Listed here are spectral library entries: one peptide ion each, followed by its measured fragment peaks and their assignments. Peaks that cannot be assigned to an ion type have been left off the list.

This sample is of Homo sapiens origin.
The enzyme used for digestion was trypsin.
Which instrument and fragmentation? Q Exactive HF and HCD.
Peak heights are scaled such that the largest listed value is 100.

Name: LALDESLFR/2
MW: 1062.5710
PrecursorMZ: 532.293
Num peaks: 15
120.081 35 imm. F
157.134 90 a2
158.092 9 y1-NH3
173.129 45 int(SL-CO)
175.119 40 y1
185.128 79 b2
201.123 16 int(SL)
229.118 15 int(LD)
245.077 8 int(DE)
305.160 13 y2-NH3
522.303 29 y4
651.347 76 y5
766.372 88 y6
879.455 100 y7
950.492 44 y8
Confidence: near certain

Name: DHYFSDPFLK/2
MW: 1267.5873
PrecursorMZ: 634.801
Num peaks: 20
110.072 31 imm. H
120.081 53 imm. F
129.102 33 y1-H2O
130.086 13 y1-NH3
136.076 22 imm. Y
147.113 20 y1
225.099 20 a2
235.083 5 b2-H2O
253.093 100 b2
260.197 23 y2
358.213 8 int(PFL)
398.147 6 b3-H2O
407.266 5 y3
416.157 44 b3
504.319 62 y4
563.226 5 b4
706.376 5 y6
747.274 6 b6-H2O
765.282 18 b6
1016.508 9 y8
Confidence: near certain